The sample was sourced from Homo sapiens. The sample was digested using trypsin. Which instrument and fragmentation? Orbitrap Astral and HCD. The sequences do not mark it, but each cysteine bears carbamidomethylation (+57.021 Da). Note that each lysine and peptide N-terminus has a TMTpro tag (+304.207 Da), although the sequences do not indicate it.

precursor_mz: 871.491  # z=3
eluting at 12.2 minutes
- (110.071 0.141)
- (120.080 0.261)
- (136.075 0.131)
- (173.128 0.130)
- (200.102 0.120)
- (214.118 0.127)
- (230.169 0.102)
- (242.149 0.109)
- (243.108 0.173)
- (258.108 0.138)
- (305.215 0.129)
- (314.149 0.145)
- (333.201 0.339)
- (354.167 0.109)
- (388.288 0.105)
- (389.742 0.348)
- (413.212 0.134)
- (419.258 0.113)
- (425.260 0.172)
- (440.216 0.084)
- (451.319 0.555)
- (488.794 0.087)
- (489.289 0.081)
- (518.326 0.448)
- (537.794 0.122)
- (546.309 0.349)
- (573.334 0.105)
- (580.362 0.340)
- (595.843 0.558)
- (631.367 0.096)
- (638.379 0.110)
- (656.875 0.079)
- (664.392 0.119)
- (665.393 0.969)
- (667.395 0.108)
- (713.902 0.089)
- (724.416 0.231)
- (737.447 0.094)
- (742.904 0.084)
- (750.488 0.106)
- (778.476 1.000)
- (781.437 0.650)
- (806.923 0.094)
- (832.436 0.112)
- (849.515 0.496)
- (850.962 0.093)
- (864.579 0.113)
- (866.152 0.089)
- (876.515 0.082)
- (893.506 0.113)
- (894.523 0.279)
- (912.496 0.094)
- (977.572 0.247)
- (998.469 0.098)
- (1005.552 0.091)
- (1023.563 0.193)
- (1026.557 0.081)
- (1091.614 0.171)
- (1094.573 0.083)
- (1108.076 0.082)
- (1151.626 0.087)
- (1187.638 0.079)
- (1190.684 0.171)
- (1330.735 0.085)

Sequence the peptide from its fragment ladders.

Precursor record: m/z 871.491 | charge 3+ | neutral mass 2611.451 Da.

The y-ion series, read from the C-terminus, with a start of 19.018 (water plus a proton):
y1 451.319: +432.301 = K(+304.21)
y2 580.362: +129.043 = E
y3 667.395: +87.033 = S
y4 724.416: +57.021 = G
y5 781.437: +57.021 = G
y6 894.523: +113.086 = L/I
y7 1023.563: +129.040 = E
y8 1151.626: +128.063 = Q
Last y ion to MH+: 1460.83 = a stretch of undetermined residues

b series, N-terminal residue first, counted from a proton (1.007):
b1 419.258: +418.251 = N with the terminal +304.21
b2 518.326: +99.068 = V
b3 665.393: +147.067 = F
b4 778.476: +113.083 = L/I
b5 849.515: +71.039 = A
b6 977.572: +128.057 = Q
b7 1091.614: +114.042 = N
b8 1190.684: +99.070 = V

Between the cleavages of b 1190.684 and y 1151.626, by the precursor mass: 271.16 = a stretch of undetermined residues

The steps fix NVFLAQNV[271.16 Da]QELGGSEK, where a mass stands for residues that they leave open. Each L may be isoleucine.

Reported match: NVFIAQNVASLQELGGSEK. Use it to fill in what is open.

271.16: ASL, 271.153 by calculation
Calculated mass 2611.447 Da; observed 2611.451 Da.

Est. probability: 0.99
Fragment annotation:
ion	m/z
y1	451.319
y2	580.362
y3	667.395
y4	724.416
y5	781.437
y6	894.523
y7	1023.563
y8	1151.626
b1	419.258
b2	518.326
b3	665.393
b4	778.476
b5	849.515
b6	977.572
b7	1091.614
b8	1190.684
y6-H2O	876.515
y7-H2O	1005.552
b10-H2O	1330.735
internal AQ	200.102
internal NV	214.118
internal LQ	242.149
internal QN	243.108
internal QE	258.108
internal AQNV	413.212
immonium F	120.080
intact tag	305.215